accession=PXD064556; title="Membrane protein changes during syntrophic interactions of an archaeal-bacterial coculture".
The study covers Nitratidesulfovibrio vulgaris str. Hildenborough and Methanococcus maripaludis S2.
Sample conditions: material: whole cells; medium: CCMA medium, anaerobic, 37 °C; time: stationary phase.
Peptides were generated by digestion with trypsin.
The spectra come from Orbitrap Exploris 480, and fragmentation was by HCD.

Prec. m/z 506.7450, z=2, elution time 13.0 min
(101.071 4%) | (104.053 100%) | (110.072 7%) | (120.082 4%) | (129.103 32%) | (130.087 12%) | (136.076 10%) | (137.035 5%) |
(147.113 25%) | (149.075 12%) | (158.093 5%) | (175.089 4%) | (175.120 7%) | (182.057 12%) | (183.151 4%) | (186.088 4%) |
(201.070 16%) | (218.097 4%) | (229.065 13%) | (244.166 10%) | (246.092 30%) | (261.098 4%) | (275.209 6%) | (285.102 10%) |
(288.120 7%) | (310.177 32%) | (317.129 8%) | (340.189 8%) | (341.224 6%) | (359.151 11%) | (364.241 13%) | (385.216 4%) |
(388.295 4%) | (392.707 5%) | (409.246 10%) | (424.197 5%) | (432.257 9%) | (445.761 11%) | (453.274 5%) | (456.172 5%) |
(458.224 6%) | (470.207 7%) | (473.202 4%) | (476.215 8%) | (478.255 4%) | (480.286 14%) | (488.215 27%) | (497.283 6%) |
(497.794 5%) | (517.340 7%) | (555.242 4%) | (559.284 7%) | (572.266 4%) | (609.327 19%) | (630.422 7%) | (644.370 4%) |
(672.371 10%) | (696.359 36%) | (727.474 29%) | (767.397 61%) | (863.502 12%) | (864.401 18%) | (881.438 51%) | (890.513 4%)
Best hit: MNASEAVYK (confidence 0.99)
Modifications: none | Elemental formula: C43H69N11O15S | Calculated mass: 1011.4695 Da | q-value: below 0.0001 | Taxon: Methanococcus maripaludis | Stretches of unproven order: none
Explained peaks: 104.053 = M immonium | 129.103 = y_1-18 | 130.087 = y_1-17 | 136.076 = Y immonium | 147.113 = y_1 | 158.093 = int NA-28 | 186.088 = int NA | 218.097 = a_2 | 229.065 = b_2-17 | 246.092 = b_2 | 288.120 = int ASE | 310.177 = y_2 | 317.129 = b_3 | 409.246 = y_3 | 480.286 = y_4 | 609.327 = y_5 | 696.359 = y_6 | 767.397 = y_7 | 881.438 = y_8
Probable co-eluting peptide: M(+15.99)HPIEIKK, 2+, precursor 506.29. Ions: 275.209 = y_2 | 285.102 = b_2 | 388.295 = y_3 | 517.340 = y_4 | 630.422 = y_5 | 727.474 = y_6